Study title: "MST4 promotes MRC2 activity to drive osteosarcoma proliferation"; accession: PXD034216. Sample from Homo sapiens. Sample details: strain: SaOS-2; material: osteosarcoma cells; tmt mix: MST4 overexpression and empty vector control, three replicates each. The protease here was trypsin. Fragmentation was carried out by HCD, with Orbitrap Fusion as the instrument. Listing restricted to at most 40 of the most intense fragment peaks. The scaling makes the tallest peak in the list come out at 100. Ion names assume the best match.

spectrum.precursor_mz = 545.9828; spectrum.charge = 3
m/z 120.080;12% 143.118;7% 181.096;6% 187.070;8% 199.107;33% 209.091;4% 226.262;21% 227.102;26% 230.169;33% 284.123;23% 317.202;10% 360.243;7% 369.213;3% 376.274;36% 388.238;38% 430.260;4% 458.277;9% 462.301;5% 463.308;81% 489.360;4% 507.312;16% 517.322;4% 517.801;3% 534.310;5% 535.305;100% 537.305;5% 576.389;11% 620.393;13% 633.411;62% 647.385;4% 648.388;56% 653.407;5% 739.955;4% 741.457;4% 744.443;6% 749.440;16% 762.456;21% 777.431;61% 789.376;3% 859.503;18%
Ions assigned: y1 (376.274), y2 (463.308), y3 (576.389), y4 (633.411), y5 (762.456), y6 (859.503), y6^2+ (430.260), b1 (317.202), b2 (388.238), b3 (535.305), b4 (648.388), b5 (777.431), y5-H2O (744.443), a2 (360.243), a3 (507.312), a4 (620.393), a5 (749.440), EG internal (187.070), EP-CO internal (199.107), EP-H2O internal (209.091), EP internal (227.102), PEG internal (284.123), imm. F (120.080), whole tag (230.169)
Likeliest peptide: (+229.16)-SAFLEPEGLSK(+229.16) 99%
Formula: C69[13C]8H124N14[15N]2O22
Calculated mass: 1634.9285 Da
Mass error: -1.2 ppm
Share of listed intensity explained: 88%
Protein: Germinal-center associated nuclear protein (MCM3AP, O60318)
Residues: 937-947
Neutral mass: 1634.927 Da
Order taken from the database: none